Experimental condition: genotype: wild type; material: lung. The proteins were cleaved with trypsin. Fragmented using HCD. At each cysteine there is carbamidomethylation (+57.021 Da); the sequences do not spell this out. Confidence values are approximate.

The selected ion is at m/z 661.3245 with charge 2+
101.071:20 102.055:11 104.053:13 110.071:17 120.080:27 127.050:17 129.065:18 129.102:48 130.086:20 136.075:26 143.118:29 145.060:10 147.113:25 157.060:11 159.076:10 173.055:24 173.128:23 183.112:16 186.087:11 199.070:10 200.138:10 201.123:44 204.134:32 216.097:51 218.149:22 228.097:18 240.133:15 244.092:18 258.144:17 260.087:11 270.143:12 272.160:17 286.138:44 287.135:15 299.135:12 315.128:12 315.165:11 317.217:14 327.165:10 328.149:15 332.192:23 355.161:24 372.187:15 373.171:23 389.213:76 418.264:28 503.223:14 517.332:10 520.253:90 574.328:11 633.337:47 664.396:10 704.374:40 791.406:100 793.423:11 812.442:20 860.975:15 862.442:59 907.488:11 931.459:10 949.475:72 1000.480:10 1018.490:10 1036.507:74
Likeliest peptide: GDLSSASAIMGNAK, probability 0.99
PTMs: none
Chemical formula: C53H92N16O21S
Monoisotopic mass: 1320.6344 Da
Share of listed intensity explained: 63%
Bond coverage: 12 of 13
Order not fixed by the main ion series: G1-D2
Peak assignments:
147.113: y1
218.149: y2
332.192: y3
389.213: y4
520.253: y5
633.337: y6
704.374: y7
791.406: y8
862.442: y9
949.475: y10
1036.507: y11
173.055: b2
286.138: b3
373.171: b4
129.102: y1-H2O
130.086: y1-NH3
200.138: y2-H2O
201.123: y2-NH3
315.165: y3-NH3
372.187: y4-NH3
503.223: y5-NH3
931.459: y10-H2O
1018.490: y11-H2O
355.161: b4-H2O
145.060: a2
258.144: a3
159.076: int(SA)
186.087: int(NA)
272.160: int(SAI)
104.053: imm(M)